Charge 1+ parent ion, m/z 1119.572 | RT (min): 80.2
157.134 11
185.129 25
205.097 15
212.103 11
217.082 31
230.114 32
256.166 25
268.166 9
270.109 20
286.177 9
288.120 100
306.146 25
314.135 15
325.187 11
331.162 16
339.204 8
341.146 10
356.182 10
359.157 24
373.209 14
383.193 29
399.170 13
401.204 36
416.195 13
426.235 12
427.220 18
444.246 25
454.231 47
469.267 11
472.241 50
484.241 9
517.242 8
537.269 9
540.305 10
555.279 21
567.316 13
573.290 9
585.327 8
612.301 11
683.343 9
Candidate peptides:
#1 SEALALTQTW	99%
Chemical formula: C50H78N12O17; Theoretical neutral mass: 1118.5608 Da; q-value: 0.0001; Taxon: Homo sapiens; Neutral mass: 1118.565 Da; Stretches of unproven order: S1-E2, T7-Q8
Peak annotations:
* 288.120 = b3
* 472.241 = b5
* 454.231 = b5-H2O
* 401.204 = b4
* 230.114 = int(TQ)
* 217.082 = b2
* 256.166 = int(ALA)
* 185.129 = int(AL)
* 444.246 = a5
* 306.146 = y2
* 331.162 = int(TQT)
* 205.097 = y1
* 373.209 = a4
* 416.195 = y3-H2O
* 567.316 = b6-H2O
* 212.103 = int(TQ-H2O)
* 157.134 = int(AL-CO)
* 286.177 = int(ALT)
* 268.166 = int(ALT-H2O)
* 585.327 = b6
* 517.242 = y4-H2O

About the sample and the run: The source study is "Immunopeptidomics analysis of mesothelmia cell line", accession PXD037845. Organism(s): Homo sapiens. Cryomilled cells lysed in IGEPAL buffer; HLA-I complexes captured with W6/32 antibody, eluted with 10% acetic acid, RP-HPLC fractionated into 48 fractions concatenated to 10; nanoLC C18 Orbitrap Fusion DDA, HCD, no enzyme. Protease digestion: not performed. Mass spectrometer used: Orbitrap Fusion.